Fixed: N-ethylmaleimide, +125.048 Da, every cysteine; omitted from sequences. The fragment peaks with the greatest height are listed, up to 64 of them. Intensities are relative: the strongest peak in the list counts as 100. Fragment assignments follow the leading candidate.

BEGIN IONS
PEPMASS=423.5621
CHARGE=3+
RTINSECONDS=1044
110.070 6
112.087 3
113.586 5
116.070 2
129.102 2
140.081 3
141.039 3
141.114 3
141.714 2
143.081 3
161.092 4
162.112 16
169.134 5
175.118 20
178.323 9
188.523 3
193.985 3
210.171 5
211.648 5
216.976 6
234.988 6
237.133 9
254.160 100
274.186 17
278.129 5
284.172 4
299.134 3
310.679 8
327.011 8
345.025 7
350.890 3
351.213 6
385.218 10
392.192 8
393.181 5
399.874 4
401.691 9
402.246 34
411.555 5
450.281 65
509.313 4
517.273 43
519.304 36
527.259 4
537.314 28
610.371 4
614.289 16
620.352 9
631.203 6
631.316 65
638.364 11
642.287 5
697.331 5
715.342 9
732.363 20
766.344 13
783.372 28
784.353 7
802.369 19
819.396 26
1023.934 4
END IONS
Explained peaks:
112.087  Imm-R-NH3
175.118  y1
237.133  b2-NH3
254.160  b2
274.186  y2
310.679  b6-H2O++
351.213  b3
385.218  y3-NH3
401.691  y7-NH3++
402.246  y3
450.281  b4
517.273  y4
519.304  b5-H2O
537.314  b5
610.371  a6
614.289  y5-NH3
620.352  b6-H2O
631.316  y5
638.364  b6
715.342  y6-NH3
732.363  y6
802.369  y7-NH3
819.396  y7
Interpretation: RPPVSTNDQVR
Certainty: almost certain
Other contenders: none found
Modifications: none
Theoretical neutral mass: 1267.6633 Da
Explained intensity: 72%
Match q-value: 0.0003
Measured neutral mass: 1267.664 Da

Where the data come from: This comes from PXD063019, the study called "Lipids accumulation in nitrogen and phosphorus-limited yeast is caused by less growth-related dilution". The study's record names Yarrowia lipolytica and Rhodotorula toruloides. Sample conditions: strain: IFO0880; material: cells; method: label-free data-dependent acquisition, Orbitrap Fusion Lumos. Digested with trypsin. Precursor fragmentation: HCD.